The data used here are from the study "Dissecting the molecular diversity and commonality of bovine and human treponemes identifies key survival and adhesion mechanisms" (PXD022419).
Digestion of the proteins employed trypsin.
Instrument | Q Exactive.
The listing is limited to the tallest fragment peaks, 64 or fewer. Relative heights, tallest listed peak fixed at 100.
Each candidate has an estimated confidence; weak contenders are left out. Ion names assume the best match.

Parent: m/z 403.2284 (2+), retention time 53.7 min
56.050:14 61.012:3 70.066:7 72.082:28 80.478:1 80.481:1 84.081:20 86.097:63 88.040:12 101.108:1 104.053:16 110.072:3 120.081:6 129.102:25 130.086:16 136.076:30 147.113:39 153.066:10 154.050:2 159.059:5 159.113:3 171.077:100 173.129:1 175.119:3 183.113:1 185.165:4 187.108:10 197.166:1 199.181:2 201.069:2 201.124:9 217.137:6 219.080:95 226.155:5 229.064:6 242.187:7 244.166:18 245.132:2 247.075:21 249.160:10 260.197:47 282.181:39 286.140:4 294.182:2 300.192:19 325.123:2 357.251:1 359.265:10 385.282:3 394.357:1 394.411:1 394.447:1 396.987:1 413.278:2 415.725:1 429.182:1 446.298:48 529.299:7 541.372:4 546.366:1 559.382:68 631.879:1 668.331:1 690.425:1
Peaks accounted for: a2 219.080, y5 559.382, Imm-L/I 86.097, y4 446.298, y2 260.197, y1 147.113, int(LSV-H2O) 282.181, Imm-V 72.082, y1-H2O 129.102, b2 247.075, Imm-K-NH3 84.081, int(LSV) 300.192, y1-NH3 130.086, Imm-M 104.053, a1 88.040, int(SV) 187.108, y3 359.265, int(LS) 201.124, y2-H2O 242.187, b2-H2O 229.064, int(ML-CO) 217.137, y5-H2O 541.372, int(SV-CO) 159.113, int(LSVL) 413.278, int(ML) 245.132, y6 690.425, Imm-K 101.108, b4-H2O 429.182, int(LS-H2O) 183.113, int(LS-CO) 173.129
Sequences that fit:
  DMLSVLK 0.99
PTMs: none; Theoretical neutral mass: 804.4415 Da; Precursor error: +0.9 ppm; Bonds covered: 6 of 6; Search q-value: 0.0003; Protein: dihydropteroate synthase (folP-B, A0A0B7GYE8); Observed mass: 804.442 Da; Residues the ladder does not order: none